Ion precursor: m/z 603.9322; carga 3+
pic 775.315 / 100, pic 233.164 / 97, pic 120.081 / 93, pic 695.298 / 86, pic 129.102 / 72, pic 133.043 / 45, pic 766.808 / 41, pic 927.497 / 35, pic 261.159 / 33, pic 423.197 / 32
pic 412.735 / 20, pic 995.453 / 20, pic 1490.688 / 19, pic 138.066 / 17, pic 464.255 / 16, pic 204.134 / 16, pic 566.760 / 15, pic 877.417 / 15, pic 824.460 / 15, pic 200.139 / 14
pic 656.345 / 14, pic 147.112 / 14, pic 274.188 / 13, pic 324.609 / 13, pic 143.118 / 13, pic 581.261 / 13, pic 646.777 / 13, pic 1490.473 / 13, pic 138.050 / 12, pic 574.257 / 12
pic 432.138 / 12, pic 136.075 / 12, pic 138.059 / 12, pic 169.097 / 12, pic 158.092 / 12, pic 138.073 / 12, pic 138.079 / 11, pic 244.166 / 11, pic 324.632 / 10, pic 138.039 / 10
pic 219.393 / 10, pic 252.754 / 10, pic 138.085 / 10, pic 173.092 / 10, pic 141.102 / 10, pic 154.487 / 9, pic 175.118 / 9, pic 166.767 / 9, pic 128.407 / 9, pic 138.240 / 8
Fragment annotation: 147.112 is y(1), 204.134 is y(2), 995.453 is y(9), 566.760 is y(10)++, 646.777 is y(11)++, 695.298 is y(12)++, 775.315 is y(13)++, 261.159 is b(2), 129.102 is y(1)-H2O, 766.808 is y(13)-NH3++, 233.164 is a(2), 120.081 is Imm-F, 133.043 is Imm-C(cam), 136.075 is Imm-Y
Top candidate: FLC[Carbamidomethyl]PC[Carbamidomethyl]HGSQYNNQGK
Posterior probability: 99%
Modifications: carbamidomethylation on C3 and carbamidomethylation on C5
Mass error: +1.4 ppm
Matched intensity: 58%
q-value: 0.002
Measured neutral mass: 1808.775 Da
Order taken from the database: F1-L2, G7-Q13

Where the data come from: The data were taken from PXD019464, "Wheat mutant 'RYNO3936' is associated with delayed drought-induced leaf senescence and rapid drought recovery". The sample was obtained from Triticum aestivum. Sample details: material: leaf. Proteins were digested with trypsin. Acquired on Orbitrap Fusion.